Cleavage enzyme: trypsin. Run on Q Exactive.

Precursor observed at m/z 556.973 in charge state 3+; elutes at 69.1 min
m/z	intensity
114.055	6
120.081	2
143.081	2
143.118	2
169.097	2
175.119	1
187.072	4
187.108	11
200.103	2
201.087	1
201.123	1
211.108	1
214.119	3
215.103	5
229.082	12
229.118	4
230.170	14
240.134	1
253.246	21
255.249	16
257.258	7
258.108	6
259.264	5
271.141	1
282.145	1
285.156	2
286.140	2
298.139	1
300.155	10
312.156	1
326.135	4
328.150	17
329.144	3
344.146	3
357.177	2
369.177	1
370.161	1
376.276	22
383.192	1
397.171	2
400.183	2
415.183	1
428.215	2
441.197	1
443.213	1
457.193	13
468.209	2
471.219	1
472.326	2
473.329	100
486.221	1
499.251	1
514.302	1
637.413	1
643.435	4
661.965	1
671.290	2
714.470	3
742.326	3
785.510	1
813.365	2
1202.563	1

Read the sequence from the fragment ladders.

Precursor m/z 556.973 at 3+ works out to 1667.897 Da neutral mass.

y fragments, read from the C-terminus, starting with one water and one proton (19.018):
y1 376.276: +357.258 = K(+229.16)
y2 473.329: +97.053 = P
y4 643.435: +170.106 = a gap, perhaps A + V, or G + L/I
y5 714.470: +71.035 = A
y6 785.510: +71.040 = A
Delta mass, final y ion to intact peptide (MH+): 883.39 = residues not identified by this step

b series | from N-terminus | start H+ (1.007):
b1 114.055: +113.048 = A with the terminal +42.01
b2 229.082: +115.027 = D
b3 328.150: +99.068 = V
b4 457.193: +129.043 = E
b6 671.290: +214.097 = a gap, perhaps D + V
b7 742.326: +71.036 = A
b8 813.365: +71.039 = A

Between the cleavages of b 813.365 and y 785.510, by the precursor mass: 71.04 = A

These steps get as far as [+42.0106]-ADVE[gap 214.097]AAAAA[gap 170.106]PK[+229.1629], leaving the gaps open.

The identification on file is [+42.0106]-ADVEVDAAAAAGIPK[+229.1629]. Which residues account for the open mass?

Gap 214.097 -> VD (214.095)
Gap 170.106 -> GI (170.106)
The whole peptide comes to 1667.893 Da, against 1667.897 measured.

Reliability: 99%
Matched peaks:
y1 +K[+229.1629]	376.276
y2 +P	473.329
y4 +GI	643.435
y5 +A	714.470
y6 +A	785.510
b1 +[+42.0106]-A	114.055
b2 +D	229.082
b3 +V	328.150
b4 +E	457.193
b6 +VD	671.290
b7 +A	742.326
b8 +A	813.365
a2	201.087
a3	300.155
int AA	143.081
int DA	187.072
int DV-CO	187.108
int AAG	200.103
int VE-CO	201.123
int VE-H2O	211.108
int AAA	214.119
int DV	215.103
int VE	229.118
int DAA	258.108
int AAAG	271.141
int AAAA	285.156
int VDA	286.140
int DVE-H2O	326.135
int DAAA	329.144
int DVE	344.146
int VDAA	357.177
int EVDA	415.183
int DVEV	443.213
intact tag	230.170